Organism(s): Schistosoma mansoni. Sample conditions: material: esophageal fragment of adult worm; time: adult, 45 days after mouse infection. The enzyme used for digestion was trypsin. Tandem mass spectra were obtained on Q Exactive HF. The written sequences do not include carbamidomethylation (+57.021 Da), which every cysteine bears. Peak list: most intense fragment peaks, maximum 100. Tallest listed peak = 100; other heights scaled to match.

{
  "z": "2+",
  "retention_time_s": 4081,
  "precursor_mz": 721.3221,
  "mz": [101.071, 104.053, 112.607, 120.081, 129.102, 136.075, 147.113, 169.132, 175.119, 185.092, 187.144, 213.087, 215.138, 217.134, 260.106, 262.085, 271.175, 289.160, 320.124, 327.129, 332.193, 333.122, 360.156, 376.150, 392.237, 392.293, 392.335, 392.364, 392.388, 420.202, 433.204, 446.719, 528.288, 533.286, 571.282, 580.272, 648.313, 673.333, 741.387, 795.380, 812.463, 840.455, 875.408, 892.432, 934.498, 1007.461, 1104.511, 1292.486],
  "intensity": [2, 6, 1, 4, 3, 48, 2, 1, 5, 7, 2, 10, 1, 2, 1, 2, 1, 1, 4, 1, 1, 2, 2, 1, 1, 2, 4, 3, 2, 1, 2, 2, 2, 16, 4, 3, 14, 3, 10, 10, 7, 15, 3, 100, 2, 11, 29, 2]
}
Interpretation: SSYPDPFDLMNR [99%]
Mods: none | Theoretical neutral mass: 1440.6344 Da | Error: -3.3 ppm | Bonds covered: 9 of 11 | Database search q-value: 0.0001 | Source protein: Major egg antigen (A0A5K4F2D7) | Location: 94-105 | Organism: Schistosoma mansoni
What each peak is:
Imm-M 104.053
Imm-F 120.081
Imm-Y 136.075
y1 175.119
internal PD-CO 185.092
internal PD 213.087
y2 289.160
b3-H2O 320.124
internal DPF 360.156
internal YPD 376.150
y3 420.202
y7^2+ 446.719
y4 533.286
y5 648.313
y6 795.380
y7-NH3 875.408
y7 892.432
y8 1007.461
y9 1104.511